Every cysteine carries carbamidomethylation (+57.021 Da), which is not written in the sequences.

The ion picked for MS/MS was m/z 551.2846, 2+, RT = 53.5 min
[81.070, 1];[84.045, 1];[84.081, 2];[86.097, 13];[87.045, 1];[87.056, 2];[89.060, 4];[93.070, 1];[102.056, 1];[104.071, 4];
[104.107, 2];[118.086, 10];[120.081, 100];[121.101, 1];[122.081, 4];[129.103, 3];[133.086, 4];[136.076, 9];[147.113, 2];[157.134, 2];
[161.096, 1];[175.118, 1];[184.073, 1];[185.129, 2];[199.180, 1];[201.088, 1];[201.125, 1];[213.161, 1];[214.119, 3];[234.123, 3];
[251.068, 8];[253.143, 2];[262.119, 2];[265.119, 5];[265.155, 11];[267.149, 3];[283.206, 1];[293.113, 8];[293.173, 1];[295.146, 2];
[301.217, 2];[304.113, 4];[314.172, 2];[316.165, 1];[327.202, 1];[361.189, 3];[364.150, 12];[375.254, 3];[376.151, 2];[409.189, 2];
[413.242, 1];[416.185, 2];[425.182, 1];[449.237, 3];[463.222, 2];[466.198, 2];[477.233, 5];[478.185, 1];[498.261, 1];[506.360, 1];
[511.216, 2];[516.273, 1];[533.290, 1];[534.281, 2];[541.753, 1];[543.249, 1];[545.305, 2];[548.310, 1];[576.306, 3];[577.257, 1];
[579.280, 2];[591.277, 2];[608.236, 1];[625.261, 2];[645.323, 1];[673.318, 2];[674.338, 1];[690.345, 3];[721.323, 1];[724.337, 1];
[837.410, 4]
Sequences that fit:
#1 YEAIVNFFV, firm, 99%
Error: +0.4 ppm
Explained intensity: 71%
Backbone bonds with an ion: 7 of 8
Residues whose order the peaks leave open: Y1-E2
Explained peaks: 120.081 F immonium | 86.097 L/I immonium | 364.150 b3 | 265.155 y2 | 118.086 y1 | 136.076 Y immonium | 293.113 b2 | 477.233 b4 | 265.119 a2 | 837.410 b7 | 214.119 internal-VN | 690.345 b6 | 361.189 internal-VNF | 267.149 internal-FF-CO | 449.237 a4 | 576.306 b5 | 234.123 internal-NF-CO | 262.119 internal-NF | 185.129 internal-AI | 87.056 N immonium | 295.146 internal-FF | 409.189 internal-NFF | 673.318 b6-NH3 | 157.134 internal-AI-CO | 314.172 internal-EAI | 84.045 E-H2O immonium | 327.202 internal-IVN | 413.242 internal-EAIV | 201.088 internal-EA | 102.056 E immonium | 213.161 internal-IV | 548.310 a5

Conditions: Derived from Pocillopora acuta. The proteins were cleaved with trypsin. Recorded with HCD fragmentation (instrument: Q Exactive HF).